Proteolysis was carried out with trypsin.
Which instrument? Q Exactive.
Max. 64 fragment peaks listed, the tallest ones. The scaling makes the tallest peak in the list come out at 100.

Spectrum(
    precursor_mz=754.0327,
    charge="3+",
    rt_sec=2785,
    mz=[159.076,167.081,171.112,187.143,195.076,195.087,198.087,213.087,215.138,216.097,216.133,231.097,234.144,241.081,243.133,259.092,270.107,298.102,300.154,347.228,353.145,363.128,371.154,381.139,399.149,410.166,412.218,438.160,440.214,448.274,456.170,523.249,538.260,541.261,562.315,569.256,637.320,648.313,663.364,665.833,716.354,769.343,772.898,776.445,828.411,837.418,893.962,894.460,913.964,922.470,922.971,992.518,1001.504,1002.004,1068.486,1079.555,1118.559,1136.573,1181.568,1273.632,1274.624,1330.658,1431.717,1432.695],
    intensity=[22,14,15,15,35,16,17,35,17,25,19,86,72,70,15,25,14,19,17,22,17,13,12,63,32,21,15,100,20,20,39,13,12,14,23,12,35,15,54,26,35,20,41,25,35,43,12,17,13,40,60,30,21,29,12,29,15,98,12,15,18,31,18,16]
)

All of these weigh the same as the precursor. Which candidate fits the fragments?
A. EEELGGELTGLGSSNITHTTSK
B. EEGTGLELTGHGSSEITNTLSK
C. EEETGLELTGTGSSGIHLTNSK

B, namely EEGTGLELTGHGSSEITNTLSK. The number of matched b and y ions is 3 for A, 20 for B and 4 for C.

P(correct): 0.99
Interpreted peaks:
159.076: GT internal
171.112: GL internal
187.143: LT-CO internal
195.087: GH internal
198.087: TN-H2O internal
215.138: LT internal
216.097: TN internal
216.133: y2-H2O
231.097: a2
234.144: y2
241.081: b2-H2O
243.133: LE internal
259.092: b2
298.102: b3-H2O
300.154: GLE internal
347.228: y3
399.149: b4-H2O
448.274: y4
456.170: b5-H2O
562.315: y5
569.256: b6-H2O
637.320: y12++
663.364: y6
665.833: y13++
716.354: y14++
772.898: y15++
776.445: y7
828.411: y16-H2O++
837.418: y16++
893.962: y17++
894.460: y17++ isotope
913.964: y18-NH3++
922.470: y18++
922.971: y18++ isotope
992.518: y9
1001.504: y20++
1002.004: y20++ isotope
1079.555: y10
1118.559: y11-H2O
1136.573: y11
1273.632: y12
1330.658: y13